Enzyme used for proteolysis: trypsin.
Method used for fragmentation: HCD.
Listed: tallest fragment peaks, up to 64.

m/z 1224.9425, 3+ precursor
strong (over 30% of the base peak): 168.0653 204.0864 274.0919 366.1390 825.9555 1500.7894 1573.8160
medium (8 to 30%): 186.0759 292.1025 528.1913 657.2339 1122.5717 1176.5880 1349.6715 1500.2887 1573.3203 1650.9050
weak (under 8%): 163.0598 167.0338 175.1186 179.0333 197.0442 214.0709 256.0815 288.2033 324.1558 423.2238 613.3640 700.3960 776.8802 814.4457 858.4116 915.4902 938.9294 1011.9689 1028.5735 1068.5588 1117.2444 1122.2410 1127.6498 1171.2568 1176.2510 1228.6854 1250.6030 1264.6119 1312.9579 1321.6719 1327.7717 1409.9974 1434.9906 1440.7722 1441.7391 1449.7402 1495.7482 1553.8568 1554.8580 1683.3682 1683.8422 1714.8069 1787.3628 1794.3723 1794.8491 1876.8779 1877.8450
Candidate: RSNYTPITNVPPEVTVLTNSPVELR carrying about 876 Da of N-glycan of unsettled composition
Conf.: 90%
Precursor neutral mass: 3671.806 Da
Peak labels:
168.0653 → HexNAc-2H2O oxonium
175.1186 → y1
186.0759 → HexNAc-H2O oxonium
204.0864 → HexNAc oxonium
288.2033 → y2
324.1558 → int. PPE
366.1390 → HexHexNAc oxonium
423.2238 → int. VPPE
528.1913 → Hex2HexNAc oxonium
613.3640 → y5
700.3960 → y6
814.4457 → y7
825.9555 → y15++
915.4902 → y8
1028.5735 → y9
1122.2410 → Y3+++
1122.5717 → Y3+++ 13C
1127.6498 → y10
1176.2510 → Y4+++
1176.5880 → Y4+++ 13C
1228.6854 → y11
1327.7717 → y12
1500.2887 → Y1++
1500.7894 → Y1++ 13C
1553.8568 → y14
1554.8580 → y14 13C
1573.3203 → Y1+Fuc++
1573.8160 → Y1+Fuc++ 13C
1650.9050 → y15